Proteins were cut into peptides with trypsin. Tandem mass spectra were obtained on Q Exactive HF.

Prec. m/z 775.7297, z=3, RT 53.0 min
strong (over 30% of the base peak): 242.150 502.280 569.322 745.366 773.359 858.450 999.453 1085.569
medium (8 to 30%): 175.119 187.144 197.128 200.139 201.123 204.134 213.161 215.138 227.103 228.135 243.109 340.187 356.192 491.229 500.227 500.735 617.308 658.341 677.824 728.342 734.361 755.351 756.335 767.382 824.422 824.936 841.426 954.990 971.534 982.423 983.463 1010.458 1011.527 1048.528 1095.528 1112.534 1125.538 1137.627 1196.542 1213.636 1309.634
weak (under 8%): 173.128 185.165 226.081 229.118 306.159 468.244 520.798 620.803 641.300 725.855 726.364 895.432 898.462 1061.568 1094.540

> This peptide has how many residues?
Peptide length = 20 residues.

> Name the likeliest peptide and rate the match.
{"QAKAMQDPEIQNILQDPVMR": "99%"}

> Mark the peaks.
* 175.119 = y1
* 306.159 = y2
* 502.280 = y4
* 617.308 = y5
* 745.366 = y6
* 858.450 = y7
* 971.534 = y8
* 1085.569 = y9
* 1213.636 = y10
* 898.462 = y15++
* 658.341 = b6
* 773.359 = b7
* 999.453 = b9
* 500.227 = b9++
* 1112.534 = b10
* 620.803 = b11++
* 677.824 = b12++
* 734.361 = b13++
* 728.342 = y6-NH3
* 841.426 = y7-NH3
* 641.300 = b6-NH3
* 755.351 = b7-H2O
* 756.335 = b7-NH3
* 982.423 = b9-NH3
* 491.229 = b9-H2O++
* 1094.540 = b10-H2O
* 725.855 = b13-NH3++
* 197.128 = int PV
* 200.139 = int AK
* 227.103 = int PE
* 228.135 = int NI
* 242.150 = int IQ
* 243.109 = int QN
* 340.187 = int PEI
* 356.192 = int IQN
* 468.244 = int PEIQ
* 726.364 = b13-NH3++ iso1

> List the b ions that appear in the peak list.
b6, b7, b9, b10, b11, b12 and b13.

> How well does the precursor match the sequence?
The theoretical value, m/z 775.7278, yields a relative error of +2.4 ppm.

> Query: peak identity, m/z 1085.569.
The signal at m/z 1085.569 is annotated y9: the last 9 residues (NILQDPVMR), charge 1+.